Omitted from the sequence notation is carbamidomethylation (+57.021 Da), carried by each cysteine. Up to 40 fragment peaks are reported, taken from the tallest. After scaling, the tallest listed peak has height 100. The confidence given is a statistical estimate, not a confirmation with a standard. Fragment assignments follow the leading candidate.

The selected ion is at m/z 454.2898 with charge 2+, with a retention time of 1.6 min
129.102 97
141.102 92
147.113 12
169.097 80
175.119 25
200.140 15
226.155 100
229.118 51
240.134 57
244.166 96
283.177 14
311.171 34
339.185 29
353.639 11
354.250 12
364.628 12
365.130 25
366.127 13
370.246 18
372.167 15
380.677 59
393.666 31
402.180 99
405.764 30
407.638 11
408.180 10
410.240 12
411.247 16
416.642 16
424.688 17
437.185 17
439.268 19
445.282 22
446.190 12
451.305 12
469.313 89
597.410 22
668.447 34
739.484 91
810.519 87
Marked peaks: 129.102 y1-H2O; 147.113 y1; 226.155 y2-H2O; 244.166 y2; 283.177 a4; 311.171 b4; 354.250 y3-H2O; 439.268 b5; 445.282 prec-H2O^2+; 451.305 y4-H2O; 469.313 y4; 597.410 y5
Proposed sequence: AAAPKPKPK, 0.75 / AAPAKPKPK, 0.20
Two adjacent residues could be the other way round.
Measured neutral mass: 906.565 Da

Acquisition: Enzyme used for proteolysis: trypsin. Mass spectrometer: Q Exactive.